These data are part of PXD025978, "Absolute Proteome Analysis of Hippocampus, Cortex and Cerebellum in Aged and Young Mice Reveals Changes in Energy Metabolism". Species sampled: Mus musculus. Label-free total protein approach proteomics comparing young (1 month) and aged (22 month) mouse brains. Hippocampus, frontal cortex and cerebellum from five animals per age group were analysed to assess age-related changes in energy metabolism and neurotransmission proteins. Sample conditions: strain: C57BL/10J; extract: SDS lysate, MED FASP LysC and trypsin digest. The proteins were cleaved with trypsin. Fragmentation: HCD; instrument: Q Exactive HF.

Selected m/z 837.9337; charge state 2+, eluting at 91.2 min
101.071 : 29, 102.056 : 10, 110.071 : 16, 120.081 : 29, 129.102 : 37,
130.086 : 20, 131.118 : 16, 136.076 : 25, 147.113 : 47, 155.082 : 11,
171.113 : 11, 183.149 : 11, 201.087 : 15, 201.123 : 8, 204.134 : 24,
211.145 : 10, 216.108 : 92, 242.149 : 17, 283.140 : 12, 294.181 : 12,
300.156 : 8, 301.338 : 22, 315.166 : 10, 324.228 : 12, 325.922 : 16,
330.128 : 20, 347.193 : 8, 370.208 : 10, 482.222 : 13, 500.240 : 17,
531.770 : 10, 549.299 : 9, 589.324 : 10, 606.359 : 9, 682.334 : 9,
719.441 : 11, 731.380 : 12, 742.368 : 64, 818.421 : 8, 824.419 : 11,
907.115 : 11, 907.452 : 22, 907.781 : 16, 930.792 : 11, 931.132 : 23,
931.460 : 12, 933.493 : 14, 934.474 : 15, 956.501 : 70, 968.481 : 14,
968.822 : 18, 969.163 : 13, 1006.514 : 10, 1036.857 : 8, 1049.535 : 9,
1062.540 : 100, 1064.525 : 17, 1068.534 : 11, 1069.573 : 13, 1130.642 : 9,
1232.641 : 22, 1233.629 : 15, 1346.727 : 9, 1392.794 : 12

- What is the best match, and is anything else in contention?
  EAELGLPFSPLCDRK
Conf.: 0.99

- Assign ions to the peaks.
  102.06 [a1], 120.08 [imm F], 129.10 [y1-H2O], 130.09 [y1-NH3], 147.11 [y1], 201.09 [b2], 300.16 [internal ELG], 330.13 [b3], 482.22 [b5-H2O], 500.24 [b5], 531.77 [y9++], 731.38 [y6], 818.42 [y7], 1062.54 [y9], 1232.64 [y11]

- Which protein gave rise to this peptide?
  Dual specificity calcium/calmodulin-dependent 3',5'-cyclic nucleotide phosphodiesterase 1A (Pde1a, Q61481), residues 395 to 409 (not unique: other genes encoding it, 1).